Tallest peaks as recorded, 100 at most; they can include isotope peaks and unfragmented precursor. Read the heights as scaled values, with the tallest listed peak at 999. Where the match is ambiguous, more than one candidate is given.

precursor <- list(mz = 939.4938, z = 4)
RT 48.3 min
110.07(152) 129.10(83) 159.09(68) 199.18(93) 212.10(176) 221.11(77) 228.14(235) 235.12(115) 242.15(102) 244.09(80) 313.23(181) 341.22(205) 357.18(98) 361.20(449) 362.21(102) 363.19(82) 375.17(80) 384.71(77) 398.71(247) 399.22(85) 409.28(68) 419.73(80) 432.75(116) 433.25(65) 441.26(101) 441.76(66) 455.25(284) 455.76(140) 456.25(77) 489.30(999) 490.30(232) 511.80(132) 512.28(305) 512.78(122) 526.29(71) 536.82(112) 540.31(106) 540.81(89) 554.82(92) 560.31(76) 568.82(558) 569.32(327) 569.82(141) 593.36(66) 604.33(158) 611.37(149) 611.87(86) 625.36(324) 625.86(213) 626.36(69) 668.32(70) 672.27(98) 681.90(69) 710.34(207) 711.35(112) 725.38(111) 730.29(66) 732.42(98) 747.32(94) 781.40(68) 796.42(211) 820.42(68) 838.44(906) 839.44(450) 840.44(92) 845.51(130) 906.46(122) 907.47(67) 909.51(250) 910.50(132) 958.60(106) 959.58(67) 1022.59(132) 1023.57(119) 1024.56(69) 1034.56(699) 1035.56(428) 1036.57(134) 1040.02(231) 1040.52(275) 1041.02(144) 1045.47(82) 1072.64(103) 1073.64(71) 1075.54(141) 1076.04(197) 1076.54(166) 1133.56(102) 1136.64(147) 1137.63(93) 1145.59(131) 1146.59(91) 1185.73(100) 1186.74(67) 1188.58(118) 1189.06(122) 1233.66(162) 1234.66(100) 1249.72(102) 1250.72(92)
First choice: KLM[+15.9949]HQAALLGGLIQDAPNYGWEVAQPVPHDWRK, almost certain, 99%
Modifications: oxidation on M3
Theoretical neutral mass: 3753.9202 Da
Precursor error: +6.9 ppm
Source protein: Thioredoxin reductase 2, mitochondrial (TXNRD2, Q9NNW7)
Protein positions: 95-127
Protein's organism: Homo sapiens
Measured neutral mass: 3753.946 Da
Peak identities:
* 489.30 = y3
* 604.33 = y4
* 838.44 = y6
* 419.73 = y6^2+
* 1034.56 = y8
* 1233.66 = y10
* 1040.02 = y17^2+
* 1075.54 = y18^2+
* 907.47 = y32^4+
* 526.29 = b4
* 725.38 = b6
* 363.19 = b6^2+
* 796.42 = b7
* 398.71 = b7^2+
* 909.51 = b8
* 455.25 = b8^2+
* 1022.59 = b9
* 511.80 = b9^2+
* 540.31 = b10^2+
* 1136.64 = b11
* 568.82 = b11^2+
* 1249.72 = b12
* 625.36 = b12^2+
* 681.90 = b13^2+
* 129.10 = y1-18
* 820.42 = y6-18
* 1145.59 = y9-17
* 1188.58 = y20-17^2+
* 732.42 = b7-64
* 845.51 = b8-64
* 1072.64 = b11-64
* 560.31 = b11-17^2+
* 212.10 = internal-PN
* 228.14 = internal-LGG
* 235.12 = internal-PH
* 242.15 = internal-IQ
* 341.22 = internal-LLGG
* 357.18 = internal-IQD
* 375.17 = internal-PNY
* 747.32 = internal-PNYGWE
* 110.07 = imm H
* 159.09 = imm W
* 399.22 = b7^2+ isotope
* 455.76 = b8^2+ isotope
* 456.25 = b8^2+ 2nd isotope
* 490.30 = y3 isotope
* 540.81 = b10^2+ isotope
* 569.32 = b11^2+ isotope
* 569.82 = b11^2+ 2nd isotope
* 625.86 = b12^2+ isotope
* 626.36 = b12^2+ 2nd isotope
* 839.44 = y6 isotope
* 840.44 = y6 2nd isotope
* 1035.56 = y8 isotope
* 1036.57 = y8 2nd isotope
* 1040.52 = y17^2+ isotope
* 1041.02 = y17^2+ 2nd isotope
* 1073.64 = b11-64 isotope
* 1076.04 = y18^2+ isotope
* 1076.54 = y18^2+ 2nd isotope
* 1137.63 = b11 isotope
* 1146.59 = y9-17 isotope
* 1234.66 = y10 isotope
* 1250.72 = b12 isotope

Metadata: Sample source (organism): Homo sapiens. Enzyme: trypsin. Ions fragmented via HCD.